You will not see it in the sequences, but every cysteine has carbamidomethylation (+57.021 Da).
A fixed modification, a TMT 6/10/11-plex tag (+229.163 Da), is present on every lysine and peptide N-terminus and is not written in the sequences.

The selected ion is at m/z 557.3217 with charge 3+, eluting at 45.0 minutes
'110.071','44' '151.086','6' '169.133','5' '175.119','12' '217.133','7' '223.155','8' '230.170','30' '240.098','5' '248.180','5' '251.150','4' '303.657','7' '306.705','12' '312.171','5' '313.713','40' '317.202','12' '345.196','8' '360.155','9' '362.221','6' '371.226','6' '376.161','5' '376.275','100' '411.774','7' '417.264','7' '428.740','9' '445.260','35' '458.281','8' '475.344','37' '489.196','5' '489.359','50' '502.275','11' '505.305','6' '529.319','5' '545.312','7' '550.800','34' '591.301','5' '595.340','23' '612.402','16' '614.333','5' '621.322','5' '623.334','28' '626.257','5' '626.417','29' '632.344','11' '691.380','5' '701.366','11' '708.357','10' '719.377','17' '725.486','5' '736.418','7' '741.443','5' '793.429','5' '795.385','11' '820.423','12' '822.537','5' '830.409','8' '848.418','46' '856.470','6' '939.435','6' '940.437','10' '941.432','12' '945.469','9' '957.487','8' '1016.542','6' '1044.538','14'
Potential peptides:
* DLSSSEPVHIK - 0.99
Mods: only the fixed ones | Theoretical neutral mass: 1668.9452 Da | Error: -1.2 ppm | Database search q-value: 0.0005 | Taxon: Mus musculus | Neutral mass: 1668.943 Da | Order taken from the database: none
Labelled peaks: y1 (376.275); y2 (489.359); y3 (626.417); y3++ (313.713); y4 (725.486); y5 (822.537); y5++ (411.774); b1 (345.196); b2 (458.281); b3 (545.312); b4 (632.344); b5 (719.377); b6 (848.418); b7 (945.469); b8 (1044.538); b9++ (591.301); b4-H2O (614.333); b5-H2O (701.366); b6-H2O (830.409); a1 (317.202); a5 (691.380); a6 (820.423); a8 (1016.542); int. HI-CO (223.155); int. HI (251.150); imm H (110.071); tag ion (230.170)

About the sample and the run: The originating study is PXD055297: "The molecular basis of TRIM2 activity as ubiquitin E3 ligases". Species in the dataset: Homo sapiens and Mus musculus. Sample conditions: method: TMT isobaric labelling, high pH reversed-phase fractionation, nanoLC-MS/MS DDA; fraction: fraction 10. Protease: trypsin. Fragmentation | HCD.